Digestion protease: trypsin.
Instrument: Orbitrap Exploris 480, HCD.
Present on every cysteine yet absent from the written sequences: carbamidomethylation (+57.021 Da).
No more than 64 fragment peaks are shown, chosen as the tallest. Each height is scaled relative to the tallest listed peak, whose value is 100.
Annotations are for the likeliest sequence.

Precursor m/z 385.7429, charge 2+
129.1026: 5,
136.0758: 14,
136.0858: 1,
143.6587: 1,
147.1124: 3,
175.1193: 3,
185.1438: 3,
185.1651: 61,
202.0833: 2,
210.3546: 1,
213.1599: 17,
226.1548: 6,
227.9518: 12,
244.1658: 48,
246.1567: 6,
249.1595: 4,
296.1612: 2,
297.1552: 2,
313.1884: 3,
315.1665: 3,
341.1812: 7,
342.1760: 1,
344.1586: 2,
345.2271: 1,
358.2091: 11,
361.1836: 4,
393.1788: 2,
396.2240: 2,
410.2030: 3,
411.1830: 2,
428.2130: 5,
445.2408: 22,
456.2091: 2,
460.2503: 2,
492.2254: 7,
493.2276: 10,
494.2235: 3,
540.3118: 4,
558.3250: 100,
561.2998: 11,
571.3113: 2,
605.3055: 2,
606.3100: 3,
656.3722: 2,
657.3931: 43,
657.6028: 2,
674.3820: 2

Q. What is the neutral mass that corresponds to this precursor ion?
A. It is 769.471 Da, since (m/z − 1.00728) × 2 gives that value.

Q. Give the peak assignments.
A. 129.1026 [y1-H2O], 147.1124 [y1], 185.1651 [a2], 202.0833 [internal SN], 213.1599 [b2], 226.1548 [y2-H2O], 244.1658 [y2], 297.1552 [internal LSN-H2O], 315.1665 [internal LSN], 341.1812 [y3-NH3], 358.2091 [y3], 428.2130 [y4-NH3], 445.2408 [y4], 540.3118 [y5-H2O], 558.3250 [y5], 657.3931 [y6]

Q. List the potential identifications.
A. IVLSNPK - high

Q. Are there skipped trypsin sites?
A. The peptide contains none.